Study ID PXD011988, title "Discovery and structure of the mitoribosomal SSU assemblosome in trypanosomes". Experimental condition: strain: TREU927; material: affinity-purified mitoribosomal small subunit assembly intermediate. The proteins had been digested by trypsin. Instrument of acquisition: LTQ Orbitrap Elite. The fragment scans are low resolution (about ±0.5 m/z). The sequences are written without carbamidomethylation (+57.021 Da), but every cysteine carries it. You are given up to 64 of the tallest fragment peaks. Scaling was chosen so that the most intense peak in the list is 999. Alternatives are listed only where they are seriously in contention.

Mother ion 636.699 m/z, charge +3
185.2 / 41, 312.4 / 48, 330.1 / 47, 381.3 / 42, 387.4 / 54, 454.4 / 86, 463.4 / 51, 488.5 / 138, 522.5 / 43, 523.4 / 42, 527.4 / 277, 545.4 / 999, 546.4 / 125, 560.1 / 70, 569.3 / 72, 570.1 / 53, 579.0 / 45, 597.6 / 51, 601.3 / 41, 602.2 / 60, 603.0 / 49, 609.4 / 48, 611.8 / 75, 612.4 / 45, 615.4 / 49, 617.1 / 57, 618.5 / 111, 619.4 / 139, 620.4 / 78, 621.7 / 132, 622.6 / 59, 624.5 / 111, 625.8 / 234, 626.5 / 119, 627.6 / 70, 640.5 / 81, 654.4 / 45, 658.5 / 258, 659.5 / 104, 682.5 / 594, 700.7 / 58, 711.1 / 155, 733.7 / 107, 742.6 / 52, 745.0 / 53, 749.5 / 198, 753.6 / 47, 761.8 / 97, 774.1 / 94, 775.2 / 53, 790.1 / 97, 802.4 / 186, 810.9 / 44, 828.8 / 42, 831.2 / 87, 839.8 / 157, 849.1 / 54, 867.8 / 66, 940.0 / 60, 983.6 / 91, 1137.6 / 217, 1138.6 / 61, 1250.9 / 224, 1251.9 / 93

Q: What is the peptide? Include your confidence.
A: VLVLDNVDDPGLLGTVLR, confident

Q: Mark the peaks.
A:
a2: 185.2
b3: 312.4
y3: 387.4
y9-18^2: 454.4
y9^2: 463.4
y4: 488.5
y5-18: 527.4
y5: 545.4
y5 iso1: 546.4
b12^2: 625.8
y6-18: 640.5
b6: 654.4
y6: 658.5
y6 iso1: 659.5
b13^2: 682.5
b14^2: 711.1
y14-18^2: 733.7
y14^2: 742.6
b15^2: 761.8
y15-18^2: 790.1
b17^2: 867.8
b9: 983.6
b11: 1137.6
b11 iso1: 1138.6

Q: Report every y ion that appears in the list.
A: y3, y4, y5, y6, y9 and y14.

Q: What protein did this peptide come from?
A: tRNA/rRNA methyltransferase SpoU type domain-containing protein (Tb09.211.3800, Q38DC9), residues 239 to 256.

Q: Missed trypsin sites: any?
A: Missed cleavages: none.